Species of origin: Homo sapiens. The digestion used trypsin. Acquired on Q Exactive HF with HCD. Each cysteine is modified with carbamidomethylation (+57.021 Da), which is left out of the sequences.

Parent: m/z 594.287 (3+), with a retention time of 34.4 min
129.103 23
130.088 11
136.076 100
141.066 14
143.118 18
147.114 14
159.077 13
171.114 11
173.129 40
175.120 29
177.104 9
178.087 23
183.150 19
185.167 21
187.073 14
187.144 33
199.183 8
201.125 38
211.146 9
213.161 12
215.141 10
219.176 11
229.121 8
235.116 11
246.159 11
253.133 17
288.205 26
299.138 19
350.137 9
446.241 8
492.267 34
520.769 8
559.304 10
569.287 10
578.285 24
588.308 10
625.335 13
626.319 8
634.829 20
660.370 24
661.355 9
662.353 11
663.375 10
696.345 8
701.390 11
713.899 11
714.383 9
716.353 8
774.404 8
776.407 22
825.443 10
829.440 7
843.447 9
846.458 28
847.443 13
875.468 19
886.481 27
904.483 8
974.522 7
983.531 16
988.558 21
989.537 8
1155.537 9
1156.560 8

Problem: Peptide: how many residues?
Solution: 15 residues.

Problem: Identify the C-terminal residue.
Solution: It is arginine (R).

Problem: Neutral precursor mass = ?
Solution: Evaluating 3 × (m/z − 1.00728) gives 1779.839 Da.

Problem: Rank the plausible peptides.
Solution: GEYYLN(+0.98)GHWTIEAAR
Est. probability: 99%

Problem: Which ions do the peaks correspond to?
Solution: {"immonium Y": 136.076, "a2": 159.077, "y1": 175.120, "b2": 187.073, "y2": 246.159, "b3": 350.137, "y4": 446.241, "y8 2+": 492.267, "y9 2+": 520.769, "y10-H2O 2+": 569.287, "y10 2+": 578.285, "y11-NH3 2+": 626.319, "y11 2+": 634.829, "y6": 660.370, "y12 2+": 716.353, "y7-NH3": 829.440, "y7": 846.458, "y8": 983.531}

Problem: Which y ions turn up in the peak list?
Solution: y1, y2, y4, y6, y7, y8, y9, y10, y11 and y12.

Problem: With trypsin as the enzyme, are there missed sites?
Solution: None were missed.